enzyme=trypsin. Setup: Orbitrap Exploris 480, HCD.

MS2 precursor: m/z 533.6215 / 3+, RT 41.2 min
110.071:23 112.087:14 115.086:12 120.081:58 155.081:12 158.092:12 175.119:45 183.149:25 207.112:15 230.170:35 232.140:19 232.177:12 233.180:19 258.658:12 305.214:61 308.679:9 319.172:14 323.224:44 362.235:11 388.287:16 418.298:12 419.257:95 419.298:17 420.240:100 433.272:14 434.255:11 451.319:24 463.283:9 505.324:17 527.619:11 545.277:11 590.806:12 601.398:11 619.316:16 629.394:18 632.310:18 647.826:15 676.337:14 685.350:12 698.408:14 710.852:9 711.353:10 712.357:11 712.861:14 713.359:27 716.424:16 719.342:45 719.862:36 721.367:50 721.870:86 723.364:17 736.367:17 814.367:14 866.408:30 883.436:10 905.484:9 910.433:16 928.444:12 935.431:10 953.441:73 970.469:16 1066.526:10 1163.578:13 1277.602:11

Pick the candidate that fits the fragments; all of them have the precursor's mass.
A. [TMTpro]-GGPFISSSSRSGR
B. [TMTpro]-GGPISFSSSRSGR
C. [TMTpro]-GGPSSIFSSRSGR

[TMTpro]-GGPISFSSSRSGR, labeled B. b and y ions matched in the spectrum: 8 for A, 12 for B and 7 for C.

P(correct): 0.99
Explained peaks:
m/z 175.119: y(1)
m/z 232.140: y(2)
m/z 319.172: y(3)
m/z 736.367: y(7)
m/z 883.436: y(8)
m/z 970.469: y(9)
m/z 590.806: y(11) 2+
m/z 619.316: y(12) 2+
m/z 362.235: b(1)
m/z 419.257: b(2)
m/z 629.394: b(4)
m/z 716.424: b(5)
m/z 158.092: y(1)-NH3
m/z 545.277: y(5)-NH3
m/z 632.310: y(6)-NH3
m/z 719.342: y(7)-NH3
m/z 866.408: y(8)-NH3
m/z 953.441: y(9)-NH3
m/z 1066.526: y(10)-NH3
m/z 1163.578: y(11)-NH3
m/z 698.408: b(5)-H2O
m/z 601.398: a(4)
m/z 527.619: p-H2O 3+
m/z 112.087: R-NH3 immonium
m/z 120.081: F immonium
m/z 305.214: intact tag